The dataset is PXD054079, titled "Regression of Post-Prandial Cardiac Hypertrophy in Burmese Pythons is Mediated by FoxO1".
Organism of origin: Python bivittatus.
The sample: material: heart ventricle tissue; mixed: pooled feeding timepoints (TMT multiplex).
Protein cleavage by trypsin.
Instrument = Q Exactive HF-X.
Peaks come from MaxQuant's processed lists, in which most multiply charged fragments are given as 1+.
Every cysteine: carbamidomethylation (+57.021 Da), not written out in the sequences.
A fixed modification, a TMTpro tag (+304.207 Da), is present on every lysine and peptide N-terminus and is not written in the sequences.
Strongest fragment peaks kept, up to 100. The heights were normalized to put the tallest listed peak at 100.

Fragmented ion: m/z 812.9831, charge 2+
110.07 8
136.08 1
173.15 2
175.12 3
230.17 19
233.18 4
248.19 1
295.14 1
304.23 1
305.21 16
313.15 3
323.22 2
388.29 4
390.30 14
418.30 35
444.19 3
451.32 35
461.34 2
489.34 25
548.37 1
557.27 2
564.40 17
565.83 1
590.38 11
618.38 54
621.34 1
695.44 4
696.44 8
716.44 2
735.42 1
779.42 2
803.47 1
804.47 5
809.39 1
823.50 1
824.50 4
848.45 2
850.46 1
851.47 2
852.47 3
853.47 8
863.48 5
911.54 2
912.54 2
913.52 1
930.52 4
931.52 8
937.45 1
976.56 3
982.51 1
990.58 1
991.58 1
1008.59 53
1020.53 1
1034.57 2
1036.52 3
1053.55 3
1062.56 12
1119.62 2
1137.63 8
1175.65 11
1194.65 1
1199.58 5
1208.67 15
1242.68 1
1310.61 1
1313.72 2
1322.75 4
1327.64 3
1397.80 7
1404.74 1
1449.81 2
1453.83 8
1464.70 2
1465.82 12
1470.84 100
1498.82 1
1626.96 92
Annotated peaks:
y1: 451.32
y2: 564.40
y3: 695.44
y4: 823.50
b1: 418.30
b2: 489.34
b3: 618.38
b6: 930.52
a1: 390.30
a2: 461.34
a3: 590.38
p-NH3(2+): 804.47
int. PSQ-H2O: 295.14
int. PSQ: 313.15
int. PSQM: 444.19
int. PSQML: 557.27
whole tag: 305.21
Shortlist:
#1 LAEPSQMLK | very high
Calculated monoisotopic mass: 1623.9515 Da | Bonds covered: 7 of 8